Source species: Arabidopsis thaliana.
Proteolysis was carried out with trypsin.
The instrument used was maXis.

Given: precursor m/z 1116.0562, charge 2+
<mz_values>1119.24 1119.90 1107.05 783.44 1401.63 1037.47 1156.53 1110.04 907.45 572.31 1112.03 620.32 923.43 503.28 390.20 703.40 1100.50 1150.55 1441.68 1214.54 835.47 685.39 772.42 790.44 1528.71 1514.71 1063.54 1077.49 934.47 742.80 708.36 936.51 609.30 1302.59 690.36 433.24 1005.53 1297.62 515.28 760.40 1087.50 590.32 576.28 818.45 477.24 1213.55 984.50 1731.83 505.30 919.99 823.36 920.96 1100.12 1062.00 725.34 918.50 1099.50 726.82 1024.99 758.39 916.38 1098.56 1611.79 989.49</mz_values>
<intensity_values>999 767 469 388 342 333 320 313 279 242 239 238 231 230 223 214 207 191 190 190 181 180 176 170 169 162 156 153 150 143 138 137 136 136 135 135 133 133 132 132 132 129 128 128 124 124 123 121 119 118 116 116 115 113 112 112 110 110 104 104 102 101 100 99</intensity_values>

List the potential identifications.
FEIISLSGSFLNSESN[Deamidated]GTVTK
Match confidence: 0.98
Lower-ranked matches: none close

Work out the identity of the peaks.
| m/z | ion |
|---|---|
| 1107.05 | precursor-H2O++ |
| 1037.47 | y(10)+ |
| 572.31 | b(5)-H2O+ |
| 620.32 | y(6)+ |
| 923.43 | y(9)+ |
| 503.28 | b(4)+ |
| 390.20 | b(3)+ |
| 703.40 | b(6)+ |
| 1150.55 | y(11)+ |
| 1441.68 | y(14)+ |
| 685.39 | b(6)-H2O+ |
| 772.42 | b(7)-H2O+ |
| 790.44 | b(7)+ |
| 1528.71 | y(15)+ |
| 1063.54 | b(10)-H2O+ |
| 1297.62 | y(12)+ |
| 590.32 | b(5)+ |
| 505.30 | y(5)+ |
| 1611.79 | b(15)+ |

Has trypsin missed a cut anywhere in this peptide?
Zero missed sites.

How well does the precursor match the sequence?
The mass error is -1.2 ppm, as the calculated m/z is 1116.0575.

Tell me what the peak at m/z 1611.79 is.
The signal at m/z 1611.79 is annotated b(15)+: the first 15 residues (FEIISLSGSFLNSES), charge 1+.

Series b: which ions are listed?
b3, b4, b5, b6, b7 and b15.